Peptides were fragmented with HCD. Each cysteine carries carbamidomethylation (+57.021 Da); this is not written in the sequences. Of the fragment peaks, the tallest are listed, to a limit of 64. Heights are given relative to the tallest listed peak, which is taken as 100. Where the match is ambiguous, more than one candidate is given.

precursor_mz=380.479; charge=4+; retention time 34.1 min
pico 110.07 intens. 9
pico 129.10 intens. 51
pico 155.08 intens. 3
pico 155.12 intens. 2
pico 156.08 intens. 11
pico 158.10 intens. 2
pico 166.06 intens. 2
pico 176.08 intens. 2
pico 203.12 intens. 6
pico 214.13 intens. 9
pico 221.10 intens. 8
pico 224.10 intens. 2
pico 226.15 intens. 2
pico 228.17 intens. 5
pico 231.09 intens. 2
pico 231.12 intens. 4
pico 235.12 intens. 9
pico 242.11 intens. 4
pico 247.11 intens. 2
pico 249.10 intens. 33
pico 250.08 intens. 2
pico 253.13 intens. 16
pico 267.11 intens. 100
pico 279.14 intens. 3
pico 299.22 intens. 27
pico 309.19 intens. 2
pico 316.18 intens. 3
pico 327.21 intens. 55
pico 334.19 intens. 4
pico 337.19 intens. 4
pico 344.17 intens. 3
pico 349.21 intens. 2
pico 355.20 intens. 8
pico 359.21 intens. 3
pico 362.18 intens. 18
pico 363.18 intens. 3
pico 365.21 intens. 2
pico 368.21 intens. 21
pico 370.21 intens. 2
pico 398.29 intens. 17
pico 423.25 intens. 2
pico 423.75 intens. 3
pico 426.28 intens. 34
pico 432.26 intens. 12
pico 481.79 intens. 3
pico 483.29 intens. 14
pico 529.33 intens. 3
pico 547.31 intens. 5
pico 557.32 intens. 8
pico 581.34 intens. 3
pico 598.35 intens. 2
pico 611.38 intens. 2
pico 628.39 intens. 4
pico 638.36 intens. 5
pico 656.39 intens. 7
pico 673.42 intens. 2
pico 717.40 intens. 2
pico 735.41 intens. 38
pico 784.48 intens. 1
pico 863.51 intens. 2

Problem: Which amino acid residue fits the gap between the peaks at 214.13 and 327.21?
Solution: Subtraction gives 113.08, which matches the residue mass of leucine or isoleucine (L/I) (113.08).

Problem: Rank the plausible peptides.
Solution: RGLVMVKPGSIKPH
Posterior probability: 99%

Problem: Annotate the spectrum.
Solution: 156.08 [y1]; 253.13 [y2]; 581.34 [y5]; 638.36 [y6]; 735.41 [y7]; 368.21 [y7++]; 863.51 [y8]; 432.26 [y8++]; 481.79 [y9++]; 547.31 [y10++]; 365.21 [y10+++]; 214.13 [b2]; 327.21 [b3]; 426.28 [b4]; 557.32 [b5]; 656.39 [b6]; 784.48 [b7]; 235.12 [y2-H2O]; 717.40 [y7-H2O]; 359.21 [y7-H2O++]; 423.25 [y8-H2O++]; 423.75 [y8-NH3++]; 673.42 [b13-H2O++]; 299.22 [a3]; 398.29 [a4]; 529.33 [a5]; 628.39 [a6]; 155.08 [int. PG]; 203.12 [int. VM-CO]; 224.10 [int. PGS-H2O]; 226.15 [int. KP]; 228.17 [int. VK]; 231.12 [int. VM]; 242.11 [int. PGS]; 355.20 [int. PGSI]; 370.21 [int. KPGS]; 483.29 [int. PGSIK]; 110.07 [imm(H)]

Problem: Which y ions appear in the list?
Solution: y1, y2, y5, y6, y7, y8, y9 and y10.

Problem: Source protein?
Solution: Elongation factor Tu, mitochondrial (TUFM, P49411), residues 339 to 352.